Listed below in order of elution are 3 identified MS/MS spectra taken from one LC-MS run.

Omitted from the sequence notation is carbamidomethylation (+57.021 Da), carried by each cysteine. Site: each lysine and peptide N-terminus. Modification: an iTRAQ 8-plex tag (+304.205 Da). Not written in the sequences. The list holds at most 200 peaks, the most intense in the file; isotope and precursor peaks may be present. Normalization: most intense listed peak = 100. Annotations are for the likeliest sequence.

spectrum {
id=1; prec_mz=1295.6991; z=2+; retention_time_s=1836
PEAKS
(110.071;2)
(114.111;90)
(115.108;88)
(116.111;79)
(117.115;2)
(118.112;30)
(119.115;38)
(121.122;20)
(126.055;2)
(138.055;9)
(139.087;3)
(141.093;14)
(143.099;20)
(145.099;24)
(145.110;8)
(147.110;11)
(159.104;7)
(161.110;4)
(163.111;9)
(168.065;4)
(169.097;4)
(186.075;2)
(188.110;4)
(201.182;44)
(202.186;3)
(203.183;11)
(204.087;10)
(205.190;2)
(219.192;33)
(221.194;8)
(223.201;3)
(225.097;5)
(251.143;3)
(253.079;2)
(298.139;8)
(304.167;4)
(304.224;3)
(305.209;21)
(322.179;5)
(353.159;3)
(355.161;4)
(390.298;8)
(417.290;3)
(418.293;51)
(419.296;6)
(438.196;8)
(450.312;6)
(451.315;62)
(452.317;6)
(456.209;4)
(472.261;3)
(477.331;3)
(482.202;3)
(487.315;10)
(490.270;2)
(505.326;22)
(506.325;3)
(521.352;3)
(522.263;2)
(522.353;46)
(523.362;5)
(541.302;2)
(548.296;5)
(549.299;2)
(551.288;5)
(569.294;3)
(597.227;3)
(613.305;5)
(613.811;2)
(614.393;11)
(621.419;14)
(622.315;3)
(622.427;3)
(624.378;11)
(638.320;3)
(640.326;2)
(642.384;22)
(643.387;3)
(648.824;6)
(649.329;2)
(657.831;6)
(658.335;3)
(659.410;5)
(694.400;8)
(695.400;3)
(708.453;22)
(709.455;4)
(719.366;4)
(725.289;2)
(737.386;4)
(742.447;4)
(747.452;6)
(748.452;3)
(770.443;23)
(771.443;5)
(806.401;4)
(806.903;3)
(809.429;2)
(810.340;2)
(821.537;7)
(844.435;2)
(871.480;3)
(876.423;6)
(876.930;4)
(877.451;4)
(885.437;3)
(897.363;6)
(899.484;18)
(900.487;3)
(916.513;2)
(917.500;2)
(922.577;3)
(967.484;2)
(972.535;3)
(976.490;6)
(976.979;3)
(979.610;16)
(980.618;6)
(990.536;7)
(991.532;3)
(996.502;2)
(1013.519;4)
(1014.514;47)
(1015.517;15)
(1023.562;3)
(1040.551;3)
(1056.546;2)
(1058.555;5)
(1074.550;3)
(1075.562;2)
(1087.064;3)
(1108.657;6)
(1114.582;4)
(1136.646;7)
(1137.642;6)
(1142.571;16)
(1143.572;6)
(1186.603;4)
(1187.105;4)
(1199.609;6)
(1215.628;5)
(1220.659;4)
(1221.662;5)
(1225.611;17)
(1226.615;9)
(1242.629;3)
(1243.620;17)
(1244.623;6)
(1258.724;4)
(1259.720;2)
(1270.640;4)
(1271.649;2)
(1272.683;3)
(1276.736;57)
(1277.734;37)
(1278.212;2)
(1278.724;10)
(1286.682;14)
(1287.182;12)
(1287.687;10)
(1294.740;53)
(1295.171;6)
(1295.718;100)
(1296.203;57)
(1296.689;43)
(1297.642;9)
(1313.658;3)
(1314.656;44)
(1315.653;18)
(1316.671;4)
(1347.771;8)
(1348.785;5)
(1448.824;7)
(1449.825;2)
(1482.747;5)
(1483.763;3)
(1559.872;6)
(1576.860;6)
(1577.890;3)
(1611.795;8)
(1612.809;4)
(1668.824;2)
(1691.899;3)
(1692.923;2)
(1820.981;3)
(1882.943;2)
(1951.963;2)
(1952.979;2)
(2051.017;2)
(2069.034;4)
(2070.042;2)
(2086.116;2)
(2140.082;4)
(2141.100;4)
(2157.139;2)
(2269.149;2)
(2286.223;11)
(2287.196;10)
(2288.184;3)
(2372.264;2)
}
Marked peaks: 451.315 y1 +K, 522.353 y2 +A, 621.419 y3 +V, 708.453 y4 +S, 821.537 y5 +L, 922.577 y6 +T, 979.610 y7 +G, 1108.657 y8 +E, 1276.736 y10 +PA, 1347.771 y11 +A, 1448.824 y12 +T, 1576.860 y13 +Q, 1691.899 y14 +D, 1087.064 y18^2, 418.293 b1 +L, 505.326 b2 +S, 642.384 b3 +H, 770.443 b4 +Q, 899.484 b5 +E, 1014.514 b6 +D, 1142.571 b7 +Q, 1243.620 b8 +T, 1314.656 b9 +A, 657.831 b9^2, 1482.747 b11 +PA, 1611.795 b12 +E, 806.401 b12^2, 1668.824 b13 +G, 885.437 b14^2 +T, 1882.943 b15 +L, 2069.034 b17 +SV, 2140.082 b18 +A, 1258.724 y10-H2O, 1559.872 y13-NH3, 487.315 b2-H2O, 624.378 b3-H2O, 996.502 b6-H2O, 1225.611 b8-H2O, 1297.642 b9-NH3, 648.824 b9-H2O^2, 876.423 b14-H2O^2, 1951.963 b16-H2O, 976.490 b16-H2O^2, 976.979 b16-NH3^2, 2051.017 b17-H2O, 390.298 a1, 477.331 a2, 614.393 a3, 742.447 a4, 1114.582 a7, 1215.628 a8, 1286.682 p-H2O^2, 169.097 internal AP, 225.097 internal SH, 298.139 internal PAE, 355.161 internal PAEG, 456.209 internal PAEGT, 569.294 internal PAEGTL, 110.071 imm H, 305.209 intact tag, 114.111 reporter, 115.108 reporter, 116.111 reporter, 117.115 reporter, 118.112 reporter, 119.115 reporter, 121.122 reporter, 419.296 b1 13C, 452.317 y1 13C, 506.325 b2 13C, 622.427 y3 13C, 643.387 b3 13C, 649.329 b9-H2O^2 13C, 658.335 b9^2 13C, 709.455 y4 13C, 771.443 b4 13C, 806.903 b12^2 13C, 876.930 b14-H2O^2 13C, 900.487 b5 13C, 980.618 y7 13C, 1015.517 b6 13C, 1143.572 b7 13C, 1226.615 b8-H2O 13C, 1244.623 b8 13C, 1259.720 y10-H2O 13C, 1277.734 y10 13C, 1287.182 p-H2O^2 13C, 1287.687 p-H2O^2 13C2, 1315.653 b9 13C, 1348.785 y11 13C, 1449.825 y12 13C, 1483.763 b11 13C, 1612.809 b12 13C, 1952.979 b16-H2O 13C, 2070.042 b17 13C, 2141.100 b18 13C
Candidate peptides:
  LSHQEDQTAPAEGTLSVAK 0.99
Precursor mass error: -0.9 ppm
Bond coverage: 17 of 18
From protein: Fibronectin type-III domain-containing protein (C7M84_009145, A0A3R7PHX2)
Taxon: Penaeus vannamei

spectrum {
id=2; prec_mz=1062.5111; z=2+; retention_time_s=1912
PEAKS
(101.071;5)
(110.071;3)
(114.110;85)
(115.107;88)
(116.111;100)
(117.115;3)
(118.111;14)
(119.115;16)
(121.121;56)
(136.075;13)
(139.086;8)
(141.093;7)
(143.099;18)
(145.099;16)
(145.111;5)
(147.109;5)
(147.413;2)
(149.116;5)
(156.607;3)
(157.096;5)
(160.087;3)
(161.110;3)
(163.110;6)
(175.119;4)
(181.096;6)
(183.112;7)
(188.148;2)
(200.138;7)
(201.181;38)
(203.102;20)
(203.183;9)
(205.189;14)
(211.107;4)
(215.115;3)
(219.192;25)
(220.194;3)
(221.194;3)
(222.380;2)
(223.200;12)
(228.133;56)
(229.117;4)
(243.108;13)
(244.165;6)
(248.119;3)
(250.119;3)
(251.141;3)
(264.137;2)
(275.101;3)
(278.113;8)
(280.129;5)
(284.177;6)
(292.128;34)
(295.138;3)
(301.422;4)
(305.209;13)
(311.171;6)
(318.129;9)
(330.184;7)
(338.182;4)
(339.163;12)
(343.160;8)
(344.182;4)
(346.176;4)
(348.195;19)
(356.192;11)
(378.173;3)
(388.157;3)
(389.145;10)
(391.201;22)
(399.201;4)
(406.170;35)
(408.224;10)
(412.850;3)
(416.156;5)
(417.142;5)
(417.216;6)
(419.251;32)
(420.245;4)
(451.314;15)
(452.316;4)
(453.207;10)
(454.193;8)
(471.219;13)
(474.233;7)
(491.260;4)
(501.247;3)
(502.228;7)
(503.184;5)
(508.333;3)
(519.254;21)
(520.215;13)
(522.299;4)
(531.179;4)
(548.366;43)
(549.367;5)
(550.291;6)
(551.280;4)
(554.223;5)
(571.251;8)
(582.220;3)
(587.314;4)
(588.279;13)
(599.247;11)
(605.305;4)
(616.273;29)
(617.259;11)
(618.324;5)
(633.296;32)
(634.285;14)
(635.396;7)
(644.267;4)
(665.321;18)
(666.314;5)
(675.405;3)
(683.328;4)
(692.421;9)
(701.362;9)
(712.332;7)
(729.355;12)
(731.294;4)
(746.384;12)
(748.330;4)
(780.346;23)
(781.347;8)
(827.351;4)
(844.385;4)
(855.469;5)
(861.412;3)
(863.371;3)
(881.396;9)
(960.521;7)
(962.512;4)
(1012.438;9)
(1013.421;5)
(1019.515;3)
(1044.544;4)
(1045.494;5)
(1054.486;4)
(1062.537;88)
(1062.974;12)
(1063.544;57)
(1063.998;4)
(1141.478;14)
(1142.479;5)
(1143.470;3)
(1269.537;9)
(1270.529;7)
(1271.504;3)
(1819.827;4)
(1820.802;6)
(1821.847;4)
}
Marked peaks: 451.314 y1 +K, 548.366 y2 +P, 635.396 y3 +S, 692.421 y4 +G, 855.469 y5 +Y, 419.251 b1 +N, 550.291 b2 +M, 665.321 b3 +D, 780.346 b4 +D, 881.396 b5 +T, 1012.438 b6 +M, 1141.478 b7 +E, 1269.537 b8 +Q, 675.405 y4-NH3, 844.385 y12-H2O^2, 863.371 b5-H2O, 522.299 a2, 101.071 imm Q, 136.075 imm Y, 305.209 intact tag, 114.110 reporter, 115.107 reporter, 116.111 reporter, 117.115 reporter, 118.111 reporter, 119.115 reporter, 121.121 reporter, 452.316 y1 13C, 549.367 y2 13C, 781.347 b4 13C, 1142.479 b7 13C, 1270.529 b8 13C
Candidate peptides:
  NMDDTMEQYGSPK 0.99
Precursor mass error: -2.3 ppm
Bond coverage: 12 of 12

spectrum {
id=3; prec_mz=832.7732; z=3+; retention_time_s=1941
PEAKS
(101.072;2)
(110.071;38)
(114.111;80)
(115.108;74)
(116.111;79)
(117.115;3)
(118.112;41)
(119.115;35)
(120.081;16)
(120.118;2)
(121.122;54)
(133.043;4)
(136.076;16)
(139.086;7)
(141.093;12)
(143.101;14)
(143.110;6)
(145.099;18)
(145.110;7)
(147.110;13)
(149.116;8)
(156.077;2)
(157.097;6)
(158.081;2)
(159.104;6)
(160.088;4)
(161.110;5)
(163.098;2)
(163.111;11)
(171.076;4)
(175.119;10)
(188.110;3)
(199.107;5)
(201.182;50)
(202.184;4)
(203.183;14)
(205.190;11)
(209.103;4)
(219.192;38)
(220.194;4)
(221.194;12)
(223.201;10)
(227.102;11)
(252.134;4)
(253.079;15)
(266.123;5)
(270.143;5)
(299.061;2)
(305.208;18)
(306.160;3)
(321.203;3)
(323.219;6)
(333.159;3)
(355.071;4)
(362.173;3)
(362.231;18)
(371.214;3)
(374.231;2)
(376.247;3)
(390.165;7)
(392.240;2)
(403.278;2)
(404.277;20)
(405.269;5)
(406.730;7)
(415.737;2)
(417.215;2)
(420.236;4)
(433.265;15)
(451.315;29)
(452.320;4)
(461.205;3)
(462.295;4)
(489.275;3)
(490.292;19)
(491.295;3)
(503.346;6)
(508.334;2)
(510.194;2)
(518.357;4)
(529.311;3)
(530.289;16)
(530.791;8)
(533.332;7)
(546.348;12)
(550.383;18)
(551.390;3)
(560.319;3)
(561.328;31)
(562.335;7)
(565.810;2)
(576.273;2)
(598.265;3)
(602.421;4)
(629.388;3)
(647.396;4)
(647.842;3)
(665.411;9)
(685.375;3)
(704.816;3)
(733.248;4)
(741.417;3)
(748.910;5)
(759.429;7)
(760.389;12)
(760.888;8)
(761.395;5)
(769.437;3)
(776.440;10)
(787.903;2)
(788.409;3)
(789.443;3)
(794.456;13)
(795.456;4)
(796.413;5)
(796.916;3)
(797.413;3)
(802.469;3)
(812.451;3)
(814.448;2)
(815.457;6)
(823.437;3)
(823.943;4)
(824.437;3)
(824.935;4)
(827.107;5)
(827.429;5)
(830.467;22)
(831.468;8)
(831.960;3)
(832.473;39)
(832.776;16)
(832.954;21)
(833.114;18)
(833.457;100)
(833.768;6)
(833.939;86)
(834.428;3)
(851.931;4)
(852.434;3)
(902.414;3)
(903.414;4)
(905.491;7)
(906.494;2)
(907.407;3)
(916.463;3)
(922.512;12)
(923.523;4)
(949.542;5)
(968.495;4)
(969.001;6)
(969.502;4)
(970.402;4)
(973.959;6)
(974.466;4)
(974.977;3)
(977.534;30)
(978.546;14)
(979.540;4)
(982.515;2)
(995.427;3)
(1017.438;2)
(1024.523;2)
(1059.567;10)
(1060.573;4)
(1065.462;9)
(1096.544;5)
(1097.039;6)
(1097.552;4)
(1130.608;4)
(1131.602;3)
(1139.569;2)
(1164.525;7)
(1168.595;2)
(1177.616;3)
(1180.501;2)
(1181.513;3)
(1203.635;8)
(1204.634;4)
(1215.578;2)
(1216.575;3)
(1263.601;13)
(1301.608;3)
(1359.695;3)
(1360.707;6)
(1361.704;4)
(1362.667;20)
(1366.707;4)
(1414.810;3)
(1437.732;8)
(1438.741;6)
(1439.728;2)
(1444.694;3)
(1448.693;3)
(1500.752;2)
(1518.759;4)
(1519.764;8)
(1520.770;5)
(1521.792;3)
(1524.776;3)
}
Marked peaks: 451.315 y1 +K, 550.383 y2 +V, 665.411 y3 +D, 794.456 y4 +E, 922.512 y5 +Q, 1059.567 y6 +H, 530.289 y6^2, 1130.608 y7 +A, 565.810 y7^2, 1519.764 y10 +PEY, 760.389 y10^2, 968.495 y14^2, 362.231 b1 +G, 490.292 b2 +Q, 561.328 b3 +A, 759.429 b5 +PT, 830.467 b6 +A, 977.534 b7 +F, 1203.635 b9 +PE, 1366.707 b10 +Y, 1437.732 b11 +A, 787.903 b12^2 +H, 851.931 b13^2 +Q, 973.959 b15^2 +ED, 647.396 y3-H2O, 776.440 y4-H2O, 905.491 y5-NH3, 741.417 b5-H2O, 812.451 b6-H2O, 462.295 a2, 533.332 a3, 802.469 a6, 949.542 a7, 827.107 p-NH3^3, 199.107 internal PT, 209.103 internal AH, 227.102 internal PE, 252.134 internal APT-H2O, 266.123 internal HQ, 270.143 internal APT, 390.165 internal PEY, 417.215 internal PTAF, 461.205 internal PEYA, 510.194 internal HQED, 598.265 internal PEYAH, 101.072 imm Q, 110.071 imm H, 136.076 imm Y, 114.111 reporter, 115.108 reporter, 116.111 reporter, 117.115 reporter, 118.112 reporter, 119.115 reporter, 120.118 reporter, 121.122 reporter, 452.320 y1 13C, 491.295 b2 13C, 530.791 y6^2 13C, 551.390 y2 13C, 562.335 b3 13C, 760.888 y10^2 13C, 761.395 y10^2 13C2, 788.409 b12^2 13C, 795.456 y4 13C, 831.468 b6 13C, 852.434 b13^2 13C, 906.494 y5-NH3 13C, 923.523 y5 13C, 969.001 y14^2 13C, 969.502 y14^2 13C2, 974.466 b15^2 13C, 1060.573 y6 13C, 1131.602 y7 13C, 1204.634 b9 13C, 1438.741 b11 13C, 1520.770 y10 13C
Candidate peptides:
  GQAPTAFPEYAHQEDVK 0.99
Precursor mass error: +2.9 ppm
Bond coverage: 14 of 16

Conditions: The sample material stems from Penaeus vannamei. Shrimp (Penaeus vannamei) were injected with dsRNA against interferon regulatory factor (PvIRF) or control EGFP dsRNA, then infected with white spot syndrome virus 12 h later. Hepatopancreas was collected 12 h after infection, pooled into three subgroups per group, and profiled by iTRAQ quantitative proteomics. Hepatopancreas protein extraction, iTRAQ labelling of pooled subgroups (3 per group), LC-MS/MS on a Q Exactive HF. Conditions of this sample: material: hepatopancreas; treatment: white spot syndrome virus infection; time: 12 h post infection. The proteins were cleaved with trypsin. The spectra were recorded on Q Exactive HF.